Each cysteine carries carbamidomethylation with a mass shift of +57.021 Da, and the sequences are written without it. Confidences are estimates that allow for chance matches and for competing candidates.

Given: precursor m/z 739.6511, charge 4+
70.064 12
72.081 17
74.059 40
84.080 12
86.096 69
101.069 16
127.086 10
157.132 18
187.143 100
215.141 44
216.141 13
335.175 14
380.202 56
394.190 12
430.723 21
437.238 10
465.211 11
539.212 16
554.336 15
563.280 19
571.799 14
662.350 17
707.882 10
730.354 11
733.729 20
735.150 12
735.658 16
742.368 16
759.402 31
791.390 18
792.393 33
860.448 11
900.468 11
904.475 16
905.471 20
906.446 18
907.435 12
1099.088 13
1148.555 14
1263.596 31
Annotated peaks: [(662.350, "y6"), (759.402, "y7"), (380.202, "y7 2+"), (860.448, "y8"), (430.723, "y8 2+"), (394.190, "b7 2+"), (900.468, "b8"), (571.799, "b10 2+"), (1099.088, "b20 2+"), (742.368, "y7-NH3"), (563.280, "b10-NH3 2+"), (157.132, "a2"), (735.150, "p-H2O 4+"), (187.143, "internal-TL-CO"), (215.141, "internal-TL"), (70.064, "imm(P)"), (72.081, "imm(V)"), (74.059, "imm(T)"), (84.080, "imm(K-NH3)"), (86.096, "imm(L/I)")]
Best hit: ALNDHHVLLEGTLLKPNMVTPGSEAKK(carb)
Reliability: 20%
Competing matches: ALNDHHVLLEGTLLKPNMVTPGSEAK(carb)K 15%; another sequence or form 65%
Localization is not certain.
Measured neutral mass: 2954.575 Da

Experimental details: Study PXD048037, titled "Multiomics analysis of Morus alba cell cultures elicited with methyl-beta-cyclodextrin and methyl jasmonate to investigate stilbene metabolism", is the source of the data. The sample was prepared from Morus alba. Recorded for this sample: material: suspension culture cells; extract: total protein, phenol extraction, tryptic digest. The digest was prepared with trypsin. Spectra were acquired by CID fragmentation; the instrument was 6550 iFunnel Q-TOF LC/MS.